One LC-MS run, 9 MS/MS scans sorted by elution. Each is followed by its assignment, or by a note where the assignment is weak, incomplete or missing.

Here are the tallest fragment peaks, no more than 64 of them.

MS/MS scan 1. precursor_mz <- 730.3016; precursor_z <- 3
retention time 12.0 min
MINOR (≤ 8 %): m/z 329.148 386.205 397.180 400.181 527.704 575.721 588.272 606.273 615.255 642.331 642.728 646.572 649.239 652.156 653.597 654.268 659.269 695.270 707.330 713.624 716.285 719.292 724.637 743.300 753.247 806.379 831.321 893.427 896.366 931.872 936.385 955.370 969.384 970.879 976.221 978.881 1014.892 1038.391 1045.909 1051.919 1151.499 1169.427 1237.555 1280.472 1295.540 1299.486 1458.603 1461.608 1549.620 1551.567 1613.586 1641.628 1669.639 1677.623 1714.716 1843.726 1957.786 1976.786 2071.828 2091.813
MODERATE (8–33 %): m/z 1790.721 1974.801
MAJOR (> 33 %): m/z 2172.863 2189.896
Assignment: VDNALQSGNSQESVTEQDSK, carrying an iron(III) ion in place of three protons (+52.911 Da) at an undetermined site
Certainty: 40%
Peak labels: [(1974.801, "y18"), (707.330, "y6"), (2071.828, "y19-H2O"), (893.427, "y8"), (724.637, "precursor-NH3 3+"), (400.181, "b4"), (1843.726, "y17-NH3"), (978.881, "y18-H2O 2+"), (606.273, "y5"), (588.272, "y5-H2O"), (329.148, "b3"), (1957.786, "y18-NH3"), (806.379, "y7")]

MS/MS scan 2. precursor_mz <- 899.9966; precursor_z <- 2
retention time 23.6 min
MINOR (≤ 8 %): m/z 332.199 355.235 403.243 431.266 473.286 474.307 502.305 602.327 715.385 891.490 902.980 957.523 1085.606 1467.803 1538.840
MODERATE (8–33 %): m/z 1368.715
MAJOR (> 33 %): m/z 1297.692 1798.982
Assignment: LFAVAPN[Deamidated]QNLKEQGLR
Certainty: 85%
Monoisotopic mass: 1797.9737 Da | Share of listed intensity explained: 94% | Source protein: Collagen alpha-2(VI) chain (COL6A2, P12110) | Order not shown by the fragments: L1-F2, P6-N7, Q8-K11, Q13-R16
Peak labels: [(1798.982, "precursor"), (1297.692, "y11"), (1368.715, "y12"), (502.305, "b5"), (1085.606, "y9"), (1538.840, "y14"), (431.266, "b4"), (332.199, "b3"), (1467.803, "y13"), (474.307, "a5"), (602.327, "y5"), (473.286, "y4"), (891.490, "precursor-NH3 2+")]

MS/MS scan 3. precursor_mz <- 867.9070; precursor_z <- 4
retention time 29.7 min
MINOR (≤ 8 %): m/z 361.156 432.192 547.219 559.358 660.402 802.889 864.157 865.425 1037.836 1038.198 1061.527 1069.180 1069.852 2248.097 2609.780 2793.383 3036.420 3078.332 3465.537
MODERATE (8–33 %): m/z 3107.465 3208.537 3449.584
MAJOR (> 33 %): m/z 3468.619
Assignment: no confident match

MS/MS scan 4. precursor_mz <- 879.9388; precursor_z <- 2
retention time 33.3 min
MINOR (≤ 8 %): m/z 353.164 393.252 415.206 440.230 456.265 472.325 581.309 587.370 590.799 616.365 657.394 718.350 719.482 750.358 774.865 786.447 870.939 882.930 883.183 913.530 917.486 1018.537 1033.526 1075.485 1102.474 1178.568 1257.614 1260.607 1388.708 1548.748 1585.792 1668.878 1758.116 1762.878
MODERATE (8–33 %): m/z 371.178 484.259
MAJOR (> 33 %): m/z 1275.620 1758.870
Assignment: PIC[Carbamidomethyl]LPC[Carbamidomethyl]TMEANLALR
Certainty: 99%
Monoisotopic mass: 1757.8627 Da | Share of listed intensity explained: 87% | Source protein: Complement C2 (C2, P06681) | Order not shown by the fragments: P1-I2, A10-N11, L12-R15
Peak labels: [(1275.620, "y11"), (1758.870, "precursor"), (484.259, "b4"), (371.178, "b3"), (1388.708, "y12"), (1018.537, "y9"), (917.486, "y8"), (1178.568, "y10"), (786.447, "y7"), (1548.748, "y13"), (774.865, "y13 2+"), (456.265, "a4"), (1257.614, "y11-H2O"), (870.939, "precursor-H2O 2+"), (353.164, "b3-H2O"), (1102.474, "b9"), (472.325, "y4"), (581.309, "b5")]

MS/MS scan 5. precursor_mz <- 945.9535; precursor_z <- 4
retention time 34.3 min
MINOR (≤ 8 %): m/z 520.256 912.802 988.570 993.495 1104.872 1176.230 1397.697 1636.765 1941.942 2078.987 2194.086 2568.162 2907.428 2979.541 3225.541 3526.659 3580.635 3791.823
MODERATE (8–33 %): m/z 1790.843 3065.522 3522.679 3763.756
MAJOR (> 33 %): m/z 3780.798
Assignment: SLGPNSC[Carbamidomethyl]SAN[Deamidated]GPGLYLIHGPNLYC[Carbamidomethyl]YSDVEKLNAAK
Certainty: 70%
Peak labels: [(3780.798, "precursor"), (1790.843, "y33 2+"), (3065.522, "y28"), (3225.541, "y29"), (2078.987, "y18"), (1941.942, "y17"), (2907.428, "y26"), (3580.635, "y33"), (1104.872, "y30 3+"), (993.495, "y27 3+"), (1397.697, "y12")]

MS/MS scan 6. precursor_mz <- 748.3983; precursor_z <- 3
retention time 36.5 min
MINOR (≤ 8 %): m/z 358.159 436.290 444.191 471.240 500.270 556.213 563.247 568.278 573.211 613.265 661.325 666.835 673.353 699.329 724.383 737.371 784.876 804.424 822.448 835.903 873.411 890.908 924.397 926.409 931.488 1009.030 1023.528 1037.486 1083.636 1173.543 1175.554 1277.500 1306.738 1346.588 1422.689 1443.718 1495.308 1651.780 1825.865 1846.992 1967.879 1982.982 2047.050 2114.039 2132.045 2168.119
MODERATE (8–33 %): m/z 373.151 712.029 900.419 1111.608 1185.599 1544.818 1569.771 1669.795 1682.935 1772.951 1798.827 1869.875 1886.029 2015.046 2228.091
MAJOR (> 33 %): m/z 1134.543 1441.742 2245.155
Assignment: DLEIEVVLFHPNYNIN[Deamidated]GKK
Certainty: 25%
Runners-up: DLEIEVVLFHPNYN[Deamidated]INGKK (5%)
Peak labels, taking the likeliest candidate: [(1772.951, "y15"), (1886.029, "y16"), (2015.046, "y17"), (1569.771, "b13"), (1544.818, "y13"), (1185.599, "y10"), (822.448, "y14 2+"), (471.240, "b4"), (358.159, "b3"), (666.835, "y11 2+")]

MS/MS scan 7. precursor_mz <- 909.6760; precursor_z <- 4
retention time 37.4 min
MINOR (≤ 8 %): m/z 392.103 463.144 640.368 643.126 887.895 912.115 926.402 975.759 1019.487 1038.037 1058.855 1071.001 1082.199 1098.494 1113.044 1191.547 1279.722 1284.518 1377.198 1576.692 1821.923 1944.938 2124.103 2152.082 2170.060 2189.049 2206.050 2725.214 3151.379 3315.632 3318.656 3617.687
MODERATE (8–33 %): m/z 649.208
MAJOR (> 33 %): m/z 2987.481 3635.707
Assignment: C[Carbamidomethyl]C[Carbamidomethyl]AAADPHEC[Carbamidomethyl]YAK[Carbamidomethyl]VFDEFKPLVEEPQNLIK
Certainty: 10%
Runners-up: C[Carbamidomethyl]C[Carbamidomethyl]AAADPHEC[Carbamidomethyl]YAKVFDEFK[Carbamidomethyl]PLVEEPQNLIK (10%); C[Carbamidomethyl]C[Carbamidomethyl]AAADPHE[Carbamidomethyl]C[Carbamidomethyl]YAKVFDEFKPLVEEPQNLIK (5%); C[Carbamidomethyl]C[Carbamidomethyl]AAADPHEC[Carbamidomethyl]YAKVFDE[Carbamidomethyl]FKPLVEEPQNLIK (5%)
Peak labels, taking the likeliest candidate: [(3635.707, "precursor"), (2987.481, "y24"), (649.208, "b6"), (3315.632, "y28"), (1279.722, "y11"), (463.144, "b4"), (640.368, "y11 2+"), (1082.199, "y27 3+"), (392.103, "b3"), (1377.198, "y22 2+")]

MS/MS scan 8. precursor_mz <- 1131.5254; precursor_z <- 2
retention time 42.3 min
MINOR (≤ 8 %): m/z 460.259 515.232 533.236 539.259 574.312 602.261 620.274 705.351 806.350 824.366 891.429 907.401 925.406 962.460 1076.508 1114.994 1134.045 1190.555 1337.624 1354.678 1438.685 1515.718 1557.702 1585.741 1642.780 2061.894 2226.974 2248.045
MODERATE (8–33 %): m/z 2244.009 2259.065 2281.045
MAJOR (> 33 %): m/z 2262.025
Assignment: LSC[Carbamidomethyl]ATSGFTFSAFYMEWVR as its M+2 isotope
Certainty: 90%
Monoisotopic mass: 2259.0129 Da | Share of listed intensity explained: 7% | Order not shown by the fragments: L1-T5, G7-F8, F10-E16, W17-R19
Peak labels: [(824.366, "b8"), (806.350, "b8-H2O"), (533.236, "b5"), (460.259, "y3"), (925.406, "b9"), (907.401, "b9-H2O"), (515.232, "b5-H2O"), (620.274, "b6"), (602.261, "b6-H2O")]

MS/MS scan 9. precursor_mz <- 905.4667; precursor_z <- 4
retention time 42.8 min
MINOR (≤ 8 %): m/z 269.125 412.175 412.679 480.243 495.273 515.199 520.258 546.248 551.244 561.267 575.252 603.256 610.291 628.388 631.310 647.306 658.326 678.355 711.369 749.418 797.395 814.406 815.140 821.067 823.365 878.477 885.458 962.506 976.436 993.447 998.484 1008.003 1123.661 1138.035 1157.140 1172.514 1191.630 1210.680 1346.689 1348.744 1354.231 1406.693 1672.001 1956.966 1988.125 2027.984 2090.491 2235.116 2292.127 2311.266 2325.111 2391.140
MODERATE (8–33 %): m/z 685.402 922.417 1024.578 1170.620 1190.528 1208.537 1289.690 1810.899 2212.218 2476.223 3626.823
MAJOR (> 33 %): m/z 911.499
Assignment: C[Carbamidomethyl]VASNAYGVAQSVVNLSVHGPPTVSVLPEGPVWVK as its M+1 isotope
Certainty: 80%
Runners-up: C[Carbamidomethyl]VASNAYGVAQSVVN[Deamidated]LSVHGPPTVSVLPEGPVWVK (5%)
Source protein: Basement membrane-specific heparan sulfate proteoglycan core protein (HSPG2, P98160)
Peak labels, taking the likeliest candidate: [(911.499, "y8"), (1024.578, "y9"), (1190.528, "b12-H2O"), (1208.537, "b12"), (2212.218, "y21"), (922.417, "b9"), (685.402, "y6"), (993.447, "b10"), (2311.266, "y22"), (1406.693, "b14"), (603.256, "b6"), (1956.966, "b19"), (1210.680, "y11"), (480.243, "int PEGPV"), (1348.744, "y26 2+"), (2292.127, "b23-NH3"), (2391.140, "b24-NH3"), (628.388, "y5"), (515.199, "b5-NH3"), (976.436, "b10-NH3"), (998.484, "b20-H2O 2+"), (1123.661, "y10")]

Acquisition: This sample is of Homo sapiens origin. Digestion: trypsin. MS used: maXis.